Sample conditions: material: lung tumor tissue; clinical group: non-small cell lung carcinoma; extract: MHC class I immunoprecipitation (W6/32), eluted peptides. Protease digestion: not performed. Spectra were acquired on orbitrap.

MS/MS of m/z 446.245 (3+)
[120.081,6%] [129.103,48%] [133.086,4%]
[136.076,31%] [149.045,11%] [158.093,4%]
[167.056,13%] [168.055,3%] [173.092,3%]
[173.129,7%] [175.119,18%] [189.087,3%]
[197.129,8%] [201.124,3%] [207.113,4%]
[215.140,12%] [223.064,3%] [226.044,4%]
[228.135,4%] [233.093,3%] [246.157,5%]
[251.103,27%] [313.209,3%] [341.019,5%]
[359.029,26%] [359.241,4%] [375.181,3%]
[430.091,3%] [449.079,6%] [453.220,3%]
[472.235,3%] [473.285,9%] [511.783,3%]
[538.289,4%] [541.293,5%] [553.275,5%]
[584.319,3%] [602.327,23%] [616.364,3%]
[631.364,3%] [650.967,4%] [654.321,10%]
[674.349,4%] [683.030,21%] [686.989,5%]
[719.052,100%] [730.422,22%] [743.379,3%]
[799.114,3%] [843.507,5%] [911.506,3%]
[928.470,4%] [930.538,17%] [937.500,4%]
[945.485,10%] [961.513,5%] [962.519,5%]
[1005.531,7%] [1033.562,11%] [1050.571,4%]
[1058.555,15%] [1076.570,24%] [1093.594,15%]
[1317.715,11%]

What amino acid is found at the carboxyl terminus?
Arginine, written R.

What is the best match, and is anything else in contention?
DYKSLKENLAR
Confidence: very strong

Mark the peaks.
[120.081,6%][n/a] [129.103,48%][n/a] [133.086,4%][n/a]
[136.076,31%][imm Y] [149.045,11%][n/a] [158.093,4%][y1-NH3]
[167.056,13%][n/a] [168.055,3%][n/a] [173.092,3%][n/a]
[173.129,7%][n/a] [175.119,18%][y1] [189.087,3%][n/a]
[197.129,8%][n/a] [201.124,3%][n/a] [207.113,4%][n/a]
[215.140,12%][n/a] [223.064,3%][n/a] [226.044,4%][n/a]
[228.135,4%][n/a] [233.093,3%][n/a] [246.157,5%][y2]
[251.103,27%][a2] [313.209,3%][n/a] [341.019,5%][n/a]
[359.029,26%][n/a] [359.241,4%][y3] [375.181,3%][n/a]
[430.091,3%][n/a] [449.079,6%][n/a] [453.220,3%][n/a]
[472.235,3%][n/a] [473.285,9%][y4] [511.783,3%][n/a]
[538.289,4%][n/a] [541.293,5%][n/a] [553.275,5%][n/a]
[584.319,3%][y5-H2O] [602.327,23%][y5] [616.364,3%][n/a]
[631.364,3%][n/a] [650.967,4%][n/a] [654.321,10%][n/a]
[674.349,4%][n/a] [683.030,21%][n/a] [686.989,5%][n/a]
[719.052,100%][n/a] [730.422,22%][y6] [743.379,3%][n/a]
[799.114,3%][n/a] [843.507,5%][y7] [911.506,3%][n/a]
[928.470,4%][n/a] [930.538,17%][y8] [937.500,4%][n/a]
[945.485,10%][n/a] [961.513,5%][n/a] [962.519,5%][n/a]
[1005.531,7%][n/a] [1033.562,11%][n/a] [1050.571,4%][n/a]
[1058.555,15%][n/a] [1076.570,24%][n/a] [1093.594,15%][n/a]
[1317.715,11%][n/a]

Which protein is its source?
Cell cycle progression protein 1 (CCPG1, Q9ULG6), residues 274 to 284.

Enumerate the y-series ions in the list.
y1, y2, y3, y4, y5, y6, y7 and y8.

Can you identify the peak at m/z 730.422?
That's y6 at m/z 730.422, in other words the last 6 residues (KENLAR), charge 1+.